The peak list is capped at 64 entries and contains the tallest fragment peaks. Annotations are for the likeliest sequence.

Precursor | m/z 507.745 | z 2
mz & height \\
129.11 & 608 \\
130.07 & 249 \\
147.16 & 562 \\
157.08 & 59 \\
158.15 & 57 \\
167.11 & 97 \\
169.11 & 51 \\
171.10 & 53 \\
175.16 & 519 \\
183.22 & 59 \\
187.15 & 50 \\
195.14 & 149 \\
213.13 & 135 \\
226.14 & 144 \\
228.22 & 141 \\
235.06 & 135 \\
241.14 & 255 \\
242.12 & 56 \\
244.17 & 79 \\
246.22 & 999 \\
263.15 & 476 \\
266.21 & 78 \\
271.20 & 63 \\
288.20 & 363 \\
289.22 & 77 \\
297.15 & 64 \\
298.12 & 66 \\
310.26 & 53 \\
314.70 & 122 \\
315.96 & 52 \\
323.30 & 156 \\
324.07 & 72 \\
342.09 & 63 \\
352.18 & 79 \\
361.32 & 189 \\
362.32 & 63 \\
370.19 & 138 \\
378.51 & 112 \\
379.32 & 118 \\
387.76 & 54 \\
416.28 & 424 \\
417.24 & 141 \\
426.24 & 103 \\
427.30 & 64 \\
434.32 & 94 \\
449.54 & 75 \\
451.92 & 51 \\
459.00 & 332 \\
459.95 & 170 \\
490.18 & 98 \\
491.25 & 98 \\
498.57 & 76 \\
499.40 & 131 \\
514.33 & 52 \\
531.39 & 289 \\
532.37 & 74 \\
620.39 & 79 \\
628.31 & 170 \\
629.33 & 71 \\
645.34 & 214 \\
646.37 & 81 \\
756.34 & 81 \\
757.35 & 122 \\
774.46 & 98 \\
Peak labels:
175.16	y(1) +R
288.20	y(2) +L
416.28	y(3) +K
531.39	y(4) +D
266.21	y(4)^2+
645.34	y(5) +N
323.30	y(5)^2+
774.46	y(6) +E
387.76	y(6)^2+
241.14	b(2) +(-nh3)-QE
370.19	b(3) +E
157.08	y(1)-H2O
271.20	y(2)-NH3
514.33	y(4)-NH3
352.18	b(3)-H2O
213.13	a(2)
342.09	a(3)
417.24	y(3) iso1
532.37	y(4) iso1
646.37	y(5) iso1
Call: (-nh3)-QEENDKLR
Confidence: 0.99
Next best: none found
Modifications: ammonia loss on the N-terminus
Molecular formula: C41H67N13O17
Share of listed intensity explained: 33%
Source protein: Spectrin alpha chain, non-erythrocytic 1 (Sptan1, P16546)
Position in protein: 2200-2207
Species: Mus musculus
Measured neutral mass: 1013.475 Da
Order not fixed by the main ion series: Q1-E2

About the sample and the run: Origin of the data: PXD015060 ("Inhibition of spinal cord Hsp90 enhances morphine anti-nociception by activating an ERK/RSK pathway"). Source organism: Mus musculus. Conditions of this sample: material: spinal cord lysate; extract: SDS-PAGE gel slice, in-gel trypsin digest. Acquisition instrument: Orbitrap Fusion Lumos. Fragment tolerance: 0.5 m/z.